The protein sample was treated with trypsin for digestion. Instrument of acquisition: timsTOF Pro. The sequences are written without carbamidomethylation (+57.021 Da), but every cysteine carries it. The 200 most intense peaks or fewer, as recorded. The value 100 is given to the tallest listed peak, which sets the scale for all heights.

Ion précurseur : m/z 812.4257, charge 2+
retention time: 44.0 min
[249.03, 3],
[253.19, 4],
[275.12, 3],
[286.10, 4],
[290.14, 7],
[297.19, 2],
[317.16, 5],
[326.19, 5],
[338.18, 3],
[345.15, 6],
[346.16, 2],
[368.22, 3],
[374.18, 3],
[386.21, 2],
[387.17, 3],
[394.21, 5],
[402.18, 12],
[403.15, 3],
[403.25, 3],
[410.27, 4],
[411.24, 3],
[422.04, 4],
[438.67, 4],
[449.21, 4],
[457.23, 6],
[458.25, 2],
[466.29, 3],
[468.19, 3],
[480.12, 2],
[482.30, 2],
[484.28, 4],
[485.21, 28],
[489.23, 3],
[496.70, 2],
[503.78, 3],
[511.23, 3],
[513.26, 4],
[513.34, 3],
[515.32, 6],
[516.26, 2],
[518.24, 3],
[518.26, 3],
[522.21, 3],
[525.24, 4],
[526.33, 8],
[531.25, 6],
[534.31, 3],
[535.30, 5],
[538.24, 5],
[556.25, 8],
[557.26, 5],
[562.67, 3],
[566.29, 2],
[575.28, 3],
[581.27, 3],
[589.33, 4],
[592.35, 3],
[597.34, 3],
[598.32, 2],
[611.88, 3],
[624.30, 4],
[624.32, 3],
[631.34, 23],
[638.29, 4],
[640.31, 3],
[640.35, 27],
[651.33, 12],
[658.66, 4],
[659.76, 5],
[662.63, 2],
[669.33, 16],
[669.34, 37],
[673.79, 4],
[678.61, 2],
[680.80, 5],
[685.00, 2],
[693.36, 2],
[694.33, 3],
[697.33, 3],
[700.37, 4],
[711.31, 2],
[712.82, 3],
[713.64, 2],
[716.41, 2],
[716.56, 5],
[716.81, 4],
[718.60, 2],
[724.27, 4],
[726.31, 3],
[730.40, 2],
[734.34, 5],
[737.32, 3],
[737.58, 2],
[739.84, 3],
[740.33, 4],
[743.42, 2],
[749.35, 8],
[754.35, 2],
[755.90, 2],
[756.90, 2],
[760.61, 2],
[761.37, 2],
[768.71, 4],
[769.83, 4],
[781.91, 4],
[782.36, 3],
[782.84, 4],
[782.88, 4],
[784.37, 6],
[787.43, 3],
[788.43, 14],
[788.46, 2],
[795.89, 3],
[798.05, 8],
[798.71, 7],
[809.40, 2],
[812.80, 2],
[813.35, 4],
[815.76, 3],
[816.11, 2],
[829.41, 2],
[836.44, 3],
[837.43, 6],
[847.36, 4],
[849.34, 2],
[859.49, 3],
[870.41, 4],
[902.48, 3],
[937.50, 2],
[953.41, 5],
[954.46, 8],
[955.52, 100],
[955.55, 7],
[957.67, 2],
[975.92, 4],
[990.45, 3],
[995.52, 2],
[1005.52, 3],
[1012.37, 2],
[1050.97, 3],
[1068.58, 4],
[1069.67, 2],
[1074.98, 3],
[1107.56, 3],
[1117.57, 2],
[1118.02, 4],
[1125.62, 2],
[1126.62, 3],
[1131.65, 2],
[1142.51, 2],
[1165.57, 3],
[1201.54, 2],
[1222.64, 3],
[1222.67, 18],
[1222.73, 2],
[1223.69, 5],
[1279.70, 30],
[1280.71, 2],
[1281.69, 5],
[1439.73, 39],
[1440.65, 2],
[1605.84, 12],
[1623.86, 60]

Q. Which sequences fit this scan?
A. IACGPGLPAGVIDLDR 99%

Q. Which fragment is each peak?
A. {"290.14": "y(2)", "518.26": "y(4)", "631.34": "y(5)", "730.40": "y(6)", "787.43": "y(7)", "955.52": "y(9)", "1125.62": "y(11)", "1222.67": "y(12)", "1279.70": "y(13)", "640.35": "y(13)^2", "1439.73": "y(14)", "755.90": "y(15)^2", "345.15": "b(3)", "402.18": "b(4)", "556.25": "b(6)", "669.34": "b(7)", "837.43": "b(9)", "386.21": "y(3)-17", "937.50": "y(9)-18", "538.24": "b(6)-18", "651.33": "b(7)-18", "317.16": "a(3)", "374.18": "a(4)", "457.23": "IDLD internal", "346.16": "b(3)+i", "557.26": "b(6)+i", "1280.71": "y(13)+i"}